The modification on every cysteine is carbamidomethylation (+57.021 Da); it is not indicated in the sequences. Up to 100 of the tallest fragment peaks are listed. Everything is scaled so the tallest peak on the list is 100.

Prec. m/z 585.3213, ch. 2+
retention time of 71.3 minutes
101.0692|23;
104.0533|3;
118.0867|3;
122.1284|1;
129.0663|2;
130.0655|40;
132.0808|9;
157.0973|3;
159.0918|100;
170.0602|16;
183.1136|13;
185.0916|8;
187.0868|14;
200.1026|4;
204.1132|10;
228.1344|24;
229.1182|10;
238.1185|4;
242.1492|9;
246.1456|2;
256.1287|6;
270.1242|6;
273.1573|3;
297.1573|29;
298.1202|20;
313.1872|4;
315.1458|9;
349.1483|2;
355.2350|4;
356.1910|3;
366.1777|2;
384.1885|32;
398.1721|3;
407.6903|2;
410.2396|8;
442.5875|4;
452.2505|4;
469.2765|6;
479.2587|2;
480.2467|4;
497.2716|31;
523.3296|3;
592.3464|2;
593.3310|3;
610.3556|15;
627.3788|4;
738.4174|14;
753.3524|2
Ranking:
1) SPAQILQWQV - 0.99
Modifications: none; Precursor error: +3.4 ppm; Matched intensity: 65%; Peptide ends: one end was not made by the enzyme
Peak identities: 159.09 = imm W; 384.19 = b4; 497.27 = b5; 297.16 = int. PAQ; 228.13 = a3; 610.36 = b6; 738.42 = b7; 229.12 = y2-NH3; 242.15 = int. QI; 315.15 = int. QW; 410.24 = int. PAQI; 185.09 = b2; 256.13 = b3; 469.28 = a5; 238.12 = b3-H2O; 313.19 = int. AQI; 200.10 = int. AQ; 355.24 = int. QIL; 480.25 = b5-NH3; 593.33 = b6-NH3; 157.10 = a2; 356.19 = a4; 118.09 = y1; 592.35 = b6-H2O; 479.26 = b5-H2O; 366.18 = b4-H2O; 246.15 = y2

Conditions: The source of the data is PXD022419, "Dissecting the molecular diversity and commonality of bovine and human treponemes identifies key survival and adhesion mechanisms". Recorded for this sample: material: cell pellet. Protease used: trypsin. Tandem mass spectra were obtained on Q Exactive.